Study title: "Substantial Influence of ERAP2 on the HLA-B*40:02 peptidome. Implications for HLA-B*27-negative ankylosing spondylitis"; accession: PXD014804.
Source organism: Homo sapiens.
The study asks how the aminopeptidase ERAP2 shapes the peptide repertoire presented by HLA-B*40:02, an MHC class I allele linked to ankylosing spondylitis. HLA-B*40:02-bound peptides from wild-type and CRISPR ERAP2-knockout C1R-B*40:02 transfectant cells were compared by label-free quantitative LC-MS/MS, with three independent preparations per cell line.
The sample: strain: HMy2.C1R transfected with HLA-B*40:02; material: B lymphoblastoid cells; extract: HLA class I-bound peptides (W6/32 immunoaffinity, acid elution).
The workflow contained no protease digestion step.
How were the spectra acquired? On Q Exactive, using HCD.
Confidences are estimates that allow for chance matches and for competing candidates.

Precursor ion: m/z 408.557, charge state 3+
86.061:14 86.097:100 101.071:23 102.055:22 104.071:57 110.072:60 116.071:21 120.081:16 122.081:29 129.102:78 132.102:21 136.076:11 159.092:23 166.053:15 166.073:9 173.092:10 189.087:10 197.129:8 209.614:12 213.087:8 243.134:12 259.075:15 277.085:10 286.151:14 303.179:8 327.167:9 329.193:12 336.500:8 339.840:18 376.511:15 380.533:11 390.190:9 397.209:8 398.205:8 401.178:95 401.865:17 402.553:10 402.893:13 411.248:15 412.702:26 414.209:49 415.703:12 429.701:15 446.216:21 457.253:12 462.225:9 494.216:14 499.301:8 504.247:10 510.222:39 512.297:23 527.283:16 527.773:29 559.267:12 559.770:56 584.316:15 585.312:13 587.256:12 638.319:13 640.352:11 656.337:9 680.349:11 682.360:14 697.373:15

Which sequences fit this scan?
REQIGQTHRV, probability 99%

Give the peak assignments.
86.097 (imm L/I), 101.071 (imm Q), 102.055 (imm E), 110.072 (imm H), 286.151 (b2+), 398.205 (b7-H2O++), 402.553 (parent-H2O+++), 411.248 (y3+), 414.209 (b3+), 512.297 (y4+), 584.316 (b5+), 640.352 (y5+), 680.349 (y6-NH3+), 697.373 (y6+)

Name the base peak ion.
At m/z 86.097 the ion is imm L/I, which denotes the immonium ion of leucine or isoleucine.